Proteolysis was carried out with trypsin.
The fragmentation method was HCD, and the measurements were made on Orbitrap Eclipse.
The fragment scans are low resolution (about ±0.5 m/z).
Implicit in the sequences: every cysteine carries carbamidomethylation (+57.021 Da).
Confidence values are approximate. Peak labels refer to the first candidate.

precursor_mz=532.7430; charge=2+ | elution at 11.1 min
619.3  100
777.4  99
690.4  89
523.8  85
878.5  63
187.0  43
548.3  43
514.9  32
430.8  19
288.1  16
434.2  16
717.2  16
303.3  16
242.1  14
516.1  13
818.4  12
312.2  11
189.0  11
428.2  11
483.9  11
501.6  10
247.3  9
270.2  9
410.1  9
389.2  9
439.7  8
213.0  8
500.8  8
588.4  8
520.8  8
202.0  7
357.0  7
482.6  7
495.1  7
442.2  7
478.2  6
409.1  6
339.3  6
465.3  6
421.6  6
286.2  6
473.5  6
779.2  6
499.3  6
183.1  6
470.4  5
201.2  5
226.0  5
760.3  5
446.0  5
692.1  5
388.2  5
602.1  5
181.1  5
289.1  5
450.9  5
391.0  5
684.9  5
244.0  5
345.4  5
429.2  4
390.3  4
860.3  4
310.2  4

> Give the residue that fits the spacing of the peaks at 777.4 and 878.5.
The peaks are 101.1 apart, matching threonine (T) with residue mass 101.0.

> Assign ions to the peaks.
303.3 y2+ +QR | 434.2 y3+ +M | 548.3 y4+ +N | 619.3 y5+ +A | 310.2 y5++ | 690.4 y6+ +A | 777.4 y7+ +S | 389.2 y7++ | 878.5 y8+ +T | 439.7 y8++ | 187.0 b2+ +GE | 288.1 b3+ +T | 286.2 y2-NH3+ | 860.3 y8-H2O+ | 430.8 y8-H2O++ | 270.2 b3-H2O+ | 428.2 b5-H2O+ | 499.3 b6-H2O+ | 523.8 p-H2O++

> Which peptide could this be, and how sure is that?
GETSAANMQR (0.99)

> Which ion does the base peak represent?
Ion y5+ is the peak at m/z 619.3: the last 5 residues (ANMQR), charge 1+.

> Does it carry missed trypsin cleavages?
No.